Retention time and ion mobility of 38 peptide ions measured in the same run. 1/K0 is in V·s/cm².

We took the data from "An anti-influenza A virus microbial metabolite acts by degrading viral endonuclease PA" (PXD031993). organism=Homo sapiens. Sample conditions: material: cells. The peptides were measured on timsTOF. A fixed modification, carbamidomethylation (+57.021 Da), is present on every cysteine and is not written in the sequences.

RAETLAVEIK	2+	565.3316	23.9	0.937
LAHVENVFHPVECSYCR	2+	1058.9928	34.7	1.241
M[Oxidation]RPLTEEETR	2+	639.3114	7.7	0.943
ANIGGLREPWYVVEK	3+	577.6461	50.8	0.835
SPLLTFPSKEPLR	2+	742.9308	47.5	1.077
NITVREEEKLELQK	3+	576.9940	23.9	0.892
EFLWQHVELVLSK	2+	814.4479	76.0	1.102
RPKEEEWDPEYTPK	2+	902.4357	20.3	1.086
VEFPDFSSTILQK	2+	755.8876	69.6	1.026
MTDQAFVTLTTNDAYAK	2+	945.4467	53.4	1.209
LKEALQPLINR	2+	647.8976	32.5	0.982
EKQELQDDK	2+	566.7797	6.6	0.884
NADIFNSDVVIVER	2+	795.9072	59.2	1.073
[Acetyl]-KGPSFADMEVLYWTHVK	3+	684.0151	73.5	0.947
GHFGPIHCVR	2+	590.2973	11.6	0.915
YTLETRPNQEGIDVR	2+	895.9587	29.2	1.132
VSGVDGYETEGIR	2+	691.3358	27.5	0.985
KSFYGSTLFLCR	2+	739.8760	48.4	1.044
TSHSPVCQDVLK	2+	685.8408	16.8	0.985
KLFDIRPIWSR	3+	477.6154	55.4	0.797
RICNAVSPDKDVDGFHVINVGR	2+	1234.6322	38.3	1.335
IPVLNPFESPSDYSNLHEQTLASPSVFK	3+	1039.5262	76.0	1.059
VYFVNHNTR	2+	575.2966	12.9	0.906
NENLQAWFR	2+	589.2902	52.3	0.902
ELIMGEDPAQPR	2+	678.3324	34.3	0.955
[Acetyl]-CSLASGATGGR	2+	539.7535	22.2	0.915
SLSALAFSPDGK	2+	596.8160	47.1	0.894
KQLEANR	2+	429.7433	1.1	0.800
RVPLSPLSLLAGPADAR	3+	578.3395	70.2	0.908
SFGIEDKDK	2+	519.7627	12.9	0.880
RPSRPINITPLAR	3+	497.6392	23.6	0.897
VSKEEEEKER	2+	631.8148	1.4	0.930
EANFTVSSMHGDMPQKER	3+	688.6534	23.7	0.913
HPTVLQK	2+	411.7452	11.2	0.773
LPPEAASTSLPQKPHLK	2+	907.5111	24.8	1.204
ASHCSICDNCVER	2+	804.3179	8.9	1.032
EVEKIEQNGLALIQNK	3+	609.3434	67.3	0.844
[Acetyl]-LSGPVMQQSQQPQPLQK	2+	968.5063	76.0	1.201